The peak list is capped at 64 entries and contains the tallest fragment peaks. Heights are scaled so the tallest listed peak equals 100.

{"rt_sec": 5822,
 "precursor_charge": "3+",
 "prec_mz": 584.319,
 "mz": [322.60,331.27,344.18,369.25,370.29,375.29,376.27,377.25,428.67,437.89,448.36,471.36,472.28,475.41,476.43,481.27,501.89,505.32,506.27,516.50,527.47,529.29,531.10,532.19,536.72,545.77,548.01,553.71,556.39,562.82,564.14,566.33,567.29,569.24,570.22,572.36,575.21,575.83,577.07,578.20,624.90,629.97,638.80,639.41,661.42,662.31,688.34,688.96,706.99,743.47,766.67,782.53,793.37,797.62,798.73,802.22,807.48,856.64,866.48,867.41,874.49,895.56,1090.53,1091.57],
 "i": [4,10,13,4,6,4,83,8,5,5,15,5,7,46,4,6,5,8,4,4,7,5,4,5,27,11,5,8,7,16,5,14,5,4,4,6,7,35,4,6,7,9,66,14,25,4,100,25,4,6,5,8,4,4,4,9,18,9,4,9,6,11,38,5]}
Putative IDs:
- [TMT6plex]-WTVEESEWVK[TMT6plex]: 0.90
Modifications: a TMT 6/10/11-plex tag on the N-terminus and a TMT 6/10/11-plex tag on K10
Molecular formula: C76[13C]8H125N15[15N]2O23
Calculated mass: 1749.9343 Da
Explained intensity: 55%
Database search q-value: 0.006
From protein: Telomeric repeat-binding factor 2 (TERF2, Q15554)
Taxon: Homo sapiens
Stretches of unproven order: W1-E5
Explained peaks:
688.34  b(9)^2
376.27  y(1)
638.80  b(8)^2
475.41  y(2)
1090.53  b(7)
536.72  b(7)-H2O^2
661.42  y(3)
545.77  b(7)^2
331.27  y(3)^2
629.97  b(8)-H2O^2
377.25  y(1) iso1
874.49  b(5)
481.27  b(6)^2
1091.57  b(7) iso1
437.89  b(5)^2
662.31  y(3) iso1
476.43  y(2) iso1

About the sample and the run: The sample originates from Homo sapiens. Conditions of this sample: fraction: 5. Protein cleavage by trypsin. Fragment spectra were generated by CID and measured on Orbitrap Fusion Lumos. Fragment masses are of low resolution, good to about 0.5 m/z.